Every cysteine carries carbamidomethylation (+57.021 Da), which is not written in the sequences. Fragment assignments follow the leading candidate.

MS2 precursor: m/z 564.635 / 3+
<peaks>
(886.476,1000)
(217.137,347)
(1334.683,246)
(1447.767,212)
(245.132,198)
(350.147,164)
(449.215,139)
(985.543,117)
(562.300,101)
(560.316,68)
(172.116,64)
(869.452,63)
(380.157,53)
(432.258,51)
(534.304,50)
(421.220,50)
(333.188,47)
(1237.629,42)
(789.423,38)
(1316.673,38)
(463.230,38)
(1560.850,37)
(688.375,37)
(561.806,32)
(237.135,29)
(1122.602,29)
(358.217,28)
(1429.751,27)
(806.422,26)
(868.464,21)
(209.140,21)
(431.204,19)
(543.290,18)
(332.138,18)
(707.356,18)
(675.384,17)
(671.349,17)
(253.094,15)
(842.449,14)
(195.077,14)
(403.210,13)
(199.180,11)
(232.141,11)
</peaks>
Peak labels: y2 (232.14), y3 (333.19), y4 (432.26), y5 (560.32), y6 (688.38), y7 (789.42), y8 (886.48), y9 (985.54), y10 (1122.60), y10²⁺ (561.81), y11 (1237.63), y12 (1334.68), y13 (1447.77), y14 (1560.85), b2 (245.13), b3 (358.22), b6 (707.36), b7 (806.42), y5-NH3 (543.29), y6-NH3 (671.35), y8-H2O (868.46), y8-NH3 (869.45), y12-H2O (1316.67), y13-H2O (1429.75), a2 (217.14), int HV-CO (209.14), int HV (237.14), int DH (253.09), int PDH (350.15), int PDHV (449.22), int LPDH (463.23)
Top candidate: MLLPDHVPTQQVTGR
Confidence in the match: 99%
Modified residues: none
Theoretical neutral mass: 1690.8825 Da
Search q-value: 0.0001
Neutral mass: 1690.883 Da

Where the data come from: Species in the dataset: Spodoptera frugiperda and Trichoplusia ni. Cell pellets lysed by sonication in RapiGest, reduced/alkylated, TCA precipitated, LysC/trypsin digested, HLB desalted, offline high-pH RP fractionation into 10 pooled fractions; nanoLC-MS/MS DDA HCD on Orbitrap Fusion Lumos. Sample details: strain: High Five; material: cells; extract: tryptic peptides, high pH reversed-phase prefractionated; method: MaxQuant Andromeda peak list, HCD FTMS. Protein cleavage by trypsin. Fragment m/z values are singly charged equivalents where a charge could be assigned, and as recorded otherwise.